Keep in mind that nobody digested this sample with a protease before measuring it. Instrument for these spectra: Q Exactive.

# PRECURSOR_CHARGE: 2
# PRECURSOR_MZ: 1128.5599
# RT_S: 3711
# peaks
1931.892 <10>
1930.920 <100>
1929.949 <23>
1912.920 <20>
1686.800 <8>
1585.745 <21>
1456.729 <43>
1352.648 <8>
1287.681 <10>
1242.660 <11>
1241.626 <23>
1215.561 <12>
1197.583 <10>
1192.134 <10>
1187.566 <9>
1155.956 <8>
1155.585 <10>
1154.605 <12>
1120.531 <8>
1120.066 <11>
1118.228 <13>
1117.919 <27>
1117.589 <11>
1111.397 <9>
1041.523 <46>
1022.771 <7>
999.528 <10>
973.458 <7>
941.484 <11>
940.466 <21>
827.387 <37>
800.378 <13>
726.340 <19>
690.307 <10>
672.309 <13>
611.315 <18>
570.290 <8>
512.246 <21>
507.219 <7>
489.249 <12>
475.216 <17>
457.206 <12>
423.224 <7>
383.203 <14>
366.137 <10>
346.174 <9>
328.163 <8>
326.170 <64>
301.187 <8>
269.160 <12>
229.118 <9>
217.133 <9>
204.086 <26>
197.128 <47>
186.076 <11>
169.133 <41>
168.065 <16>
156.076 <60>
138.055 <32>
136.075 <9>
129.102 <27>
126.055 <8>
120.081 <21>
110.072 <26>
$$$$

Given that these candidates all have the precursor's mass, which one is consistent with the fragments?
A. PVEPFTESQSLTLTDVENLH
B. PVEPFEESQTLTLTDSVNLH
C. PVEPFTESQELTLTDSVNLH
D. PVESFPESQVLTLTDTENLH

Option A, PVEPFTESQSLTLTDVENLH. A count of matched b and y ions gives 20 for A, 10 for B, 14 for C and 7 for D.

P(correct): 99%
Assigned peaks: 156.076 y1; 269.160 y2; 383.203 y3; 512.246 y4; 611.315 y5; 726.340 y6; 827.387 y7; 940.466 y8; 1041.523 y9; 1154.605 y10; 1241.626 y11; 1456.729 y13; 1585.745 y14; 1686.800 y15; 1930.920 y17; 197.128 b2; 326.170 b3; 423.224 b4; 570.290 b5; 800.378 b7; 1352.648 y12-NH3; 1912.920 y17-H2O; 1197.583 b11-H2O; 169.133 a2; 229.118 int(VE); 328.163 int(PFT-H2O); 346.174 int(PFT); 475.216 int(EPFT); 690.307 int(PFTESQ); 110.072 immonium H; 120.081 immonium F